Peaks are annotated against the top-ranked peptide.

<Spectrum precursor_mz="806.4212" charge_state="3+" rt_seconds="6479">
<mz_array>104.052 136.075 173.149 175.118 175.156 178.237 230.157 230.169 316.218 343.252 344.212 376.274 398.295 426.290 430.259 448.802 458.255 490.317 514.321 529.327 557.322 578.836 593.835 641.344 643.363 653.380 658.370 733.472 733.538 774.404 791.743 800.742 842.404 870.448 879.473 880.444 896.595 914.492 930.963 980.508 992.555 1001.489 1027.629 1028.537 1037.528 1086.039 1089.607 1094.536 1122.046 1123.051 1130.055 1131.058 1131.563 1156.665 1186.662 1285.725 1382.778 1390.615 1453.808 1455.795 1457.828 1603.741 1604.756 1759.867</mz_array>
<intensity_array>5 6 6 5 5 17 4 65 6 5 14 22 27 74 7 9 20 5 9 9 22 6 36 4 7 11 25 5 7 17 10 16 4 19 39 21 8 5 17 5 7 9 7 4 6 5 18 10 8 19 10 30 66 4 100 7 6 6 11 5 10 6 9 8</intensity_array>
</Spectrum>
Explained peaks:
* 376.274 = y1 +K[TMT6plex]
* 733.538 = y2 +K[TMT6plex]
* 896.595 = y3 +Y
* 448.802 = y3 2+
* 1027.629 = y4 +M
* 514.321 = y4 2+
* 578.836 = y5 2+ +E
* 1285.725 = y6 +E
* 643.363 = y6 2+
* 774.404 = y8 2+ +MM
* 1759.867 = y10 +PD
* 880.444 = y10 2+
* 930.963 = y11 2+ +T
* 980.508 = y12 2+ +V
* 1037.528 = y13 2+ +N
* 344.212 = b1 +[TMT6plex]-N
* 458.255 = b2 +N
* 557.322 = b3 +V
* 658.370 = b4 +T
* 870.448 = b6 +PD
* 1001.489 = b7 +M
* 1390.615 = b10 +MEE
* 641.344 = b4-NH3
* 316.218 = a1
* 430.259 = a2
* 529.327 = a3
* 800.742 = parent-NH3 3+
* 104.052 = M immonium
* 136.075 = Y immonium
* 230.169 = cleaved tag
Candidates:
1) [TMT6plex]-NNVTPDMMEEMYK[TMT6plex]K[TMT6plex] (99%)
Elemental formula: C96[13C]12H176N21[15N]3O31S3
Error: +0.4 ppm
Matched intensity: 40%
Bond coverage: 12 of 13
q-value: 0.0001
Taxon: Felis catus
Measured neutral mass: 2416.242 Da

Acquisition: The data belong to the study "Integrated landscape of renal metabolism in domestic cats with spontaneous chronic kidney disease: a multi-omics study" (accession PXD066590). The origin of the sample is Felis catus. Conditions of this sample: material: kidney cortex. Proteins were subjected to digestion with trypsin. Spectra were acquired on Orbitrap Fusion Lumos.